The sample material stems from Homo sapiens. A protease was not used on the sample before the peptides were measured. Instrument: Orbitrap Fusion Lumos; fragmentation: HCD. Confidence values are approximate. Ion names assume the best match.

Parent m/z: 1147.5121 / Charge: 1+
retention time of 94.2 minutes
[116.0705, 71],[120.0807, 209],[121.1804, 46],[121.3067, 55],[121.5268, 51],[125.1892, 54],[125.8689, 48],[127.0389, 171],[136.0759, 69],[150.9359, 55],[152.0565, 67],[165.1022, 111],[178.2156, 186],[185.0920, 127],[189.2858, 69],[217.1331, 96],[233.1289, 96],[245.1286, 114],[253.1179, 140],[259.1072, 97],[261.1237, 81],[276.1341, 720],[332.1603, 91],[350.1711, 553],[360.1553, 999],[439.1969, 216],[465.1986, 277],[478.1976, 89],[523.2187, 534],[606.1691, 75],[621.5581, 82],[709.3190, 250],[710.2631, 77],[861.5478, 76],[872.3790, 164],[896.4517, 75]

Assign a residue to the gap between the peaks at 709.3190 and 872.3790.
Observed difference: 163.0600. Matching residue: tyrosine (Y). Residue mass: 163.0633.

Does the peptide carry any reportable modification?
No.

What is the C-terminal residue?
F (phenylalanine).

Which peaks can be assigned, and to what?
y2 = 253.12, y3 = 350.17, y4 = 465.20, y6 = 709.32, y7 = 872.38, b2 = 276.13, b3 = 439.20, y3-18 = 332.16, int(PS) = 185.09, int(PF-28) = 217.13, int(YP-28) = 233.13, int(PF) = 245.13, int(YP) = 261.12, int(PFD) = 360.16, int(YPFD) = 523.22, immonium F = 120.08, immonium Y = 136.08

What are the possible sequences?
FQYPFDPSF [99%]

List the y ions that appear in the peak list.
y2, y3, y4, y6 and y7.

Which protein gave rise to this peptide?
Baculoviral IAP repeat-containing protein 1 (NAIP, Q13075), residues 653 to 661.